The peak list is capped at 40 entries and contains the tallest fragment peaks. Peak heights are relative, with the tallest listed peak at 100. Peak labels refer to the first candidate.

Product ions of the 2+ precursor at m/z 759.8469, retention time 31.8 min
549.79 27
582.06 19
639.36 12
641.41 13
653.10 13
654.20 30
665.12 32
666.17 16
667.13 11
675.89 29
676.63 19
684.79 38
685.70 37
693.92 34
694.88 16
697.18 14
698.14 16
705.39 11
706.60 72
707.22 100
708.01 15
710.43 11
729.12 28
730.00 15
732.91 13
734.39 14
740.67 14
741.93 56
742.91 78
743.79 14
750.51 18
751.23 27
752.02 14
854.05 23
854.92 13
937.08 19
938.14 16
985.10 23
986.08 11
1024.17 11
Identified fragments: 582.06 (y(5)), 653.10 (y(6)), 854.05 (y(8)), 665.12 (b(6)), 937.08 (b(9)), 1024.17 (b(10)), 750.51 (parent-H2O++), 666.17 (b(6) 13C), 854.92 (y(8) 13C)
Possible peptides: {"SDLHIVSNASC[Carbamidomethyl]TTN": 0.55, "none of these": 0.45}

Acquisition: Protein digestion was performed with trypsin. These are CID spectra. MS2 resolution: low (0.5 m/z tolerance).